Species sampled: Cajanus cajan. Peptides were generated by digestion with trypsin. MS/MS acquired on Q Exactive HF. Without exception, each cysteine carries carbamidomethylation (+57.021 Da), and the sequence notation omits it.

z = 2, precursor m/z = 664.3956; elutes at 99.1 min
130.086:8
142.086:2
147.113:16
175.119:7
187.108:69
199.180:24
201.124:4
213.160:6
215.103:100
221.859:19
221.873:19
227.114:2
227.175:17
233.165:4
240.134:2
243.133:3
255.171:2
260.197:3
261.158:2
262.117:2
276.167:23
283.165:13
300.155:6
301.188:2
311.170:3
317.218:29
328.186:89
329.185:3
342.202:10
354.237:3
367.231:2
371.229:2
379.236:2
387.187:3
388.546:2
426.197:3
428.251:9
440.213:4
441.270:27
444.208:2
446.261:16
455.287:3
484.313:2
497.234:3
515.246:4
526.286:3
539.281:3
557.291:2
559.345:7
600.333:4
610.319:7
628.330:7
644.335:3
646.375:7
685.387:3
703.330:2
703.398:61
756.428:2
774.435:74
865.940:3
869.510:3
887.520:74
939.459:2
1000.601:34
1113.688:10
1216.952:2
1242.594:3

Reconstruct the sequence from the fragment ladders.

The precursor is at m/z 664.3956, its charge is 2+, and its neutral mass is 1326.777 Da.

For the y series, read from the C-terminus and start from water plus a proton (19.018):
y1 147.113: +128.095 = K
y2 260.197: +113.084 = L/I
y3 317.218: +57.021 = G
y4 446.261: +129.043 = E
y5 559.345: +113.084 = L/I
y6 646.375: +87.030 = S
y7 703.398: +57.023 = G
y8 774.435: +71.037 = A
y9 887.520: +113.085 = L/I
y10 1000.601: +113.081 = L/I
y11 1113.688: +113.087 = L/I
Delta mass, final y ion to intact peptide (MH+): 214.10 = a gap that may be D + V (this step gives no order)

Reading from the N-terminal end, the b series starts at a proton (1.007):
b2 215.103: +214.096 = a gap that may be D + V (this step gives no order)
b3 328.186: +113.083 = L/I
b4 441.270: +113.084 = L/I

The steps fix {214.096}LLLAGSLEGLK, where a mass stands for residues that they leave open. Each L may be isoleucine.

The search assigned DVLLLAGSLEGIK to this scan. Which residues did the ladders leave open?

DV weighs 214.095, for the gap of 214.096.
Total: 1326.776 Da calculated, 1326.777 Da from the precursor.

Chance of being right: 0.99
Interpreted peaks: y1 = 147.113, y2 = 260.197, y3 = 317.218, y4 = 446.261, y5 = 559.345, y6 = 646.375, y7 = 703.398, y8 = 774.435, y9 = 887.520, y10 = 1000.601, y11 = 1113.688, b2 = 215.103, b3 = 328.186, b4 = 441.270, y1-NH3 = 130.086, y4-H2O = 428.251, y7-H2O = 685.387, y8-H2O = 756.428, y9-H2O = 869.510, a2 = 187.108, int LL-CO = 199.180, int SL = 201.124, int VL = 213.160, int LL = 227.175, int LE = 243.133, int LEG = 300.155, int GSLE = 387.187